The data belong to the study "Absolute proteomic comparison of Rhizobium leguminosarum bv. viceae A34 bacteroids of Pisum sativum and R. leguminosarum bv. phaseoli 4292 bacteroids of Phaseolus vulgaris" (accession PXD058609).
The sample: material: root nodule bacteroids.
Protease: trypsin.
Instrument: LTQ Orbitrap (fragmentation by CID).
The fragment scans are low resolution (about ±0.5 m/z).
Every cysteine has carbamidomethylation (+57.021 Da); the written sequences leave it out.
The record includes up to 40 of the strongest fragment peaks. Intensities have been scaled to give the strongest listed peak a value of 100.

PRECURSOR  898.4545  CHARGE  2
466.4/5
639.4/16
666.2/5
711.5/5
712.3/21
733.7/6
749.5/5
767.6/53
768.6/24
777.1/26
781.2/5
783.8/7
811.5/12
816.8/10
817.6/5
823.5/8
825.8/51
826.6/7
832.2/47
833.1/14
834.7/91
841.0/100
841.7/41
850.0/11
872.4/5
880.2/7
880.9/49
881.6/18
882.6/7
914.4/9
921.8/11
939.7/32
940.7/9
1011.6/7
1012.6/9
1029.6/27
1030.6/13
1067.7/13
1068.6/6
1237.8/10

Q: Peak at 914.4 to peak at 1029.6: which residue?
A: Difference 115.2, in line with aspartate (D) (residue mass 115.0).

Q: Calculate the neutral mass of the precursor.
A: 1794.894 Da, from (m/z − 1.00728) × 2.

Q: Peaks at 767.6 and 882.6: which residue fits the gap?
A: A residue mass of 115.0, that of aspartate (D), matches the observed gap of 115.0.

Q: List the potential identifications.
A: {"DSGNGQGLKGDTSLYRK": "99%"}

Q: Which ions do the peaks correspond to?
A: 466.4 = y3 | 767.6 = y6 | 882.6 = y7 | 939.7 = y8 | 1067.7 = y9 | 1237.8 = y11 | 841.0 = y16²⁺ | 914.4 = b10 | 1029.6 = b11 | 825.8 = b16²⁺ | 749.5 = y6-H2O | 832.2 = y16-H2O²⁺ | 711.5 = b8-H2O | 1011.6 = b11-H2O | 1012.6 = b11-NH3 | 712.3 = b8-NH3 or y13²⁺ | 768.6 = y6 13C | 940.7 = y8 13C | 1030.6 = b11 13C | 1068.6 = y9 13C

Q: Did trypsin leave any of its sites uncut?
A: 2, located after K9 and R16.

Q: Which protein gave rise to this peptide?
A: Phytase-like domain-containing protein (E0H31_32010, A0A8G2IVV1, Rhizobium leguminosarum), residues 346 to 362.

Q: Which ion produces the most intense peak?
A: The identity of the m/z 841.0 peak is y16²⁺: the last 16 residues (SGNGQGLKGDTSLYRK), charge 2+.

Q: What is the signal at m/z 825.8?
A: Ion: b16²⁺. m/z: 825.8. Corresponds to the first 16 residues (DSGNGQGLKGDTSLYR), charge 2+.